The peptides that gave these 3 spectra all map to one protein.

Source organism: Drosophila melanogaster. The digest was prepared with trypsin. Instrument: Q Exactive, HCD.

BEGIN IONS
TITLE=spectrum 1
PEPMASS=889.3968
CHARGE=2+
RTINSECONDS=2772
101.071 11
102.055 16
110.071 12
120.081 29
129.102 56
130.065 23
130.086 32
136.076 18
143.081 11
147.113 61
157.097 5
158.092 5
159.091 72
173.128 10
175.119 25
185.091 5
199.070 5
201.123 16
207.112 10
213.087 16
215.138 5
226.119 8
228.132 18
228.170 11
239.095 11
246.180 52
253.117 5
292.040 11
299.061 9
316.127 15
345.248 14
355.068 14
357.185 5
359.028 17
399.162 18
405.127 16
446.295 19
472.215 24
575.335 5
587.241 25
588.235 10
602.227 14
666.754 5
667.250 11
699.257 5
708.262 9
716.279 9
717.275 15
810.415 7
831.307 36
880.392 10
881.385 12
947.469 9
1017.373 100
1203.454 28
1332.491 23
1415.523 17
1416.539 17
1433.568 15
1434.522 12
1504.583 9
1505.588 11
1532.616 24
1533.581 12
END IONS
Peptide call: RAEDDEDGEWETVVK
Match confidence: 99%
Annotation:
ion	m/z
b9+	1017.37
W immonium	159.09
y1+	147.11
y1-H2O+	129.10
y2+	246.18
b7+	831.31
y1-NH3+	130.09
b10+	1203.45
b5+	587.24
b13+	1532.62
b4+	472.22
b11+	1332.49
y4+	446.30
b12-H2O+	1415.52
E immonium	102.06
int(TV)	201.12
int(EW)	316.13
b12++	717.28
b10++	602.23
y3+	345.25
y2-H2O+	228.17
int(TV-CO)	173.13
precursor-H2O++	880.39
b12-H2O++	708.26
b6+	716.28
y8+	947.47
b11++	666.75
b6-NH3+	699.26
b3+	357.19
y5+	575.34

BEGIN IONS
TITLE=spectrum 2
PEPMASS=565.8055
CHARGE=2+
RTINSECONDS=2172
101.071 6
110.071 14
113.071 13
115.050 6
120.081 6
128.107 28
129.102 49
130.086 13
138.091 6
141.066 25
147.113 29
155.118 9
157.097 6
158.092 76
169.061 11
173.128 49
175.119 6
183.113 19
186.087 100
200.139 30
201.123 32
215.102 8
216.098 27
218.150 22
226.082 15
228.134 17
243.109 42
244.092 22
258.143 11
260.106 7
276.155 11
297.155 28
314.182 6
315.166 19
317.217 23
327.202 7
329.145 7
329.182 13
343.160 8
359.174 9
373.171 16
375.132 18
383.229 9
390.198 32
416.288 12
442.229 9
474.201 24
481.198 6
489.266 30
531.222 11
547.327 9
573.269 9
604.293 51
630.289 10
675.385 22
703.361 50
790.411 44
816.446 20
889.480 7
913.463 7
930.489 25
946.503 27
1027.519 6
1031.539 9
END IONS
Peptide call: VTNLVDVNEK
Match confidence: 99%
Annotation:
ion	m/z
y5+	604.29
y6+	703.36
a2+	173.13
y1-H2O+	129.10
y3+	390.20
b2+	201.12
y4+	489.27
y1+	147.11
b3-H2O+	297.16
y8+	930.49
y7+	816.45
b2-H2O+	183.11
b3+	315.17
y3-NH3+	373.17
y1-NH3+	130.09
int(TNL)	329.18
y2+	276.16
y2-H2O+	258.14
y9+	1031.54
int(NLVD)	442.23
int(VNE)	343.16
int(DVN)	329.15
y8-NH3+	913.46
int(NLV)	327.20

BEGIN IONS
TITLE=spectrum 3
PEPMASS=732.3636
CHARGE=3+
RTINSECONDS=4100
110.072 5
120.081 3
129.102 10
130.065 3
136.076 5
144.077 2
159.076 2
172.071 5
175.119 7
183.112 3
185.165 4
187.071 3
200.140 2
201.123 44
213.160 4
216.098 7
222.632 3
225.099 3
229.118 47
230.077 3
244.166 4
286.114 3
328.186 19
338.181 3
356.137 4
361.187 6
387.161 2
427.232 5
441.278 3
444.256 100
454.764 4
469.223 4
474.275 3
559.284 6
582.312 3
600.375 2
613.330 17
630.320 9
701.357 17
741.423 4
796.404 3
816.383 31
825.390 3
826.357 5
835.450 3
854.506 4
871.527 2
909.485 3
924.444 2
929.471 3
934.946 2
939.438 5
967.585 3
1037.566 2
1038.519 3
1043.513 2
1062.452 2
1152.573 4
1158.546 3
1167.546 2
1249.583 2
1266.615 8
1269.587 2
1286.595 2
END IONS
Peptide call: DLVLMSHLQDNIDAADPATR
Match confidence: 99%
Annotation:
ion	m/z
y4+	444.26
b2+	229.12
a2+	201.12
y8+	816.38
b3+	328.19
y7+	701.36
y6+	630.32
b11+	1266.62
y1+	175.12
y5+	559.28
y4-NH3+	427.23
H immonium	110.07
int(LV-CO)	185.17
b10+	1152.57
int(LMSH)	469.22
int(LV)	213.16
int(MSH)	356.14
int(SH)	225.10
y4++	222.63
int(DN)	230.08
b7+	796.40
int(SHL)	338.18
b8+	909.49
y9+	929.47
int(DA)	187.07
y11+	1158.55
y12+	1286.60
y10+	1043.51
int(DA-CO)	159.08
b11-NH3+	1249.58

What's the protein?
Eukaryotic translation initiation factor 3 subunit C (eIF3c, A1ZAX1).

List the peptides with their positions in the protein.
RAEDDEDGEWETVVK (273-287), DLVLMSHLQDNIDAADPATR (553-572), VTNLVDVNEK (829-838).

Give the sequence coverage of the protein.
45 of 910 residues covered (5%).